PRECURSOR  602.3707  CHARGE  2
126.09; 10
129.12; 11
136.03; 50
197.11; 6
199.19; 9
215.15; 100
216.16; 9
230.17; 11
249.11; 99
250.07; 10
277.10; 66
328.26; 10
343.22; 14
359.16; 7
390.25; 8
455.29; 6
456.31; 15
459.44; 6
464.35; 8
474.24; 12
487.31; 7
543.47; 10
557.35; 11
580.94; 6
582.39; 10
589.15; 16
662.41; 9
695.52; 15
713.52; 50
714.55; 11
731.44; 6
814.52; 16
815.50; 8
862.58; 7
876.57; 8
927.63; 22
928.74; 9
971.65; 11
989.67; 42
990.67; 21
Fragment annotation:
y2: 215.15
y3: 328.26
y4: 456.31
y5: 557.35
y8: 814.52
y9: 927.63
y9^2: 464.35
b2: 277.10
b3: 390.25
b8: 876.57
b9: 989.67
y2-18: 197.11
y9-18^2: 455.29
b7-17: 731.44
b9-18: 971.65
a2: 249.11
y8 iso1: 815.50
y9 iso1: 928.74
b9 iso1: 990.67
Possible peptides:
#1 YLLGSITKLPV (99%)
Modified residues: none
Molecular formula: C58H98N12O15
Theoretical neutral mass: 1202.7275 Da
Precursor error: -0.5 ppm
Intensity explained: 62%
Protein match: cellulase (Ccel_0649, B8I7A6)
Location: 522-532
Neutral mass: 1202.727 Da
Order not fixed by the main ion series: Y1-L2, G4-I6, P10-V11

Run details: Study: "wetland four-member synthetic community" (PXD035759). A four-species synthetic wetland community (cellulolytic fermenter, sulfate reducer, hydrogenotrophic and acetoclastic methanogens) was grown on cellulose for 7 days, with or without daily sulfate addition, to study cross-feeding and the response to sulfate intrusion. The sample: organism: Ruminiclostridium cellulolyticum + Desulfovibrio vulgaris + Methanospirillum hungatei + Methanosaeta concilii; strain: H10 + Hildenborough + JF-1 + GP6; material: cells (quad-culture cell pellet); medium: modified VM medium with 10 g/L cellulose. Enzymatic digestion was performed using trypsin. Spectra from LTQ Orbitrap Elite, fragmentation method HCD. Low-resolution MS/MS; allow 0.5 m/z on fragment masses.